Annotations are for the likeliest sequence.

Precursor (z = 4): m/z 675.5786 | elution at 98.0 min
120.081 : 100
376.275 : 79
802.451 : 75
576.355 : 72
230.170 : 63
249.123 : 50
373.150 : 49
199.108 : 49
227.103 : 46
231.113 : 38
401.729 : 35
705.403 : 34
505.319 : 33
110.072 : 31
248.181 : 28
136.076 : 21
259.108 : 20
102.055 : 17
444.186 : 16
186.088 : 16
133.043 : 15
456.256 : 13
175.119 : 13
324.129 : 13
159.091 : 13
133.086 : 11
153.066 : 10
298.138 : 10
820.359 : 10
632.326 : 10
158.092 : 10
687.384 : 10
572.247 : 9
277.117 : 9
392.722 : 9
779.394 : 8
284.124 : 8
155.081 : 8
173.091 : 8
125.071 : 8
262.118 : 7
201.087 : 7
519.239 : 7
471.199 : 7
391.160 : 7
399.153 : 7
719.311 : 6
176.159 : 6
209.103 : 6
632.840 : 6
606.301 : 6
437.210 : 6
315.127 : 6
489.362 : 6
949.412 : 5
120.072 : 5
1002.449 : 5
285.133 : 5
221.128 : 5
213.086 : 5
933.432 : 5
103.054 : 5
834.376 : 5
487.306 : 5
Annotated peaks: 376.28 is y1 +K(+229.16); 505.32 is y2 +E; 576.36 is y3 +A; 705.40 is y4 +E; 802.45 is y5 +P; 401.73 is y5++; 277.12 is b2 +EF; 391.16 is b3 +N; 487.31 is y2-H2O; 687.38 is y4-H2O; 392.72 is y5-H2O++; 259.11 is b2-H2O; 373.15 is b3-H2O; 444.19 is b4-H2O; 102.06 is a1; 249.12 is a2; 158.09 is int. NA-CO; 173.09 is int. AE-CO; 186.09 is int. NA; 199.11 is int. PE-CO; 201.09 is int. AE; 209.10 is int. HA; 227.10 is int. PE; 262.12 is int. FN; 285.13 is int. FH; 298.14 is int. PEA; 315.13 is int. NAE; 324.13 is int. HAD; 437.21 is int. HADL; 471.20 is int. FHAD; 110.07 is imm H; 120.08 is imm F; 133.04 is imm C(cam); 230.17 is intact tag
Assignment: EFNAETFTFHADLC(+57.02)TLPEAEK(+229.16) (confidence 90%)
Modified residues: carbamidomethylation on C14 and a TMT 6/10/11-plex tag on K21
Mass error: +2.4 ppm

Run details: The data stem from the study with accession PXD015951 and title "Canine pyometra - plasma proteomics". The biological material was derived from Canis lupus familiaris. Sample conditions: material: blood plasma. Protease: trypsin. Which instrument? Q Exactive Plus.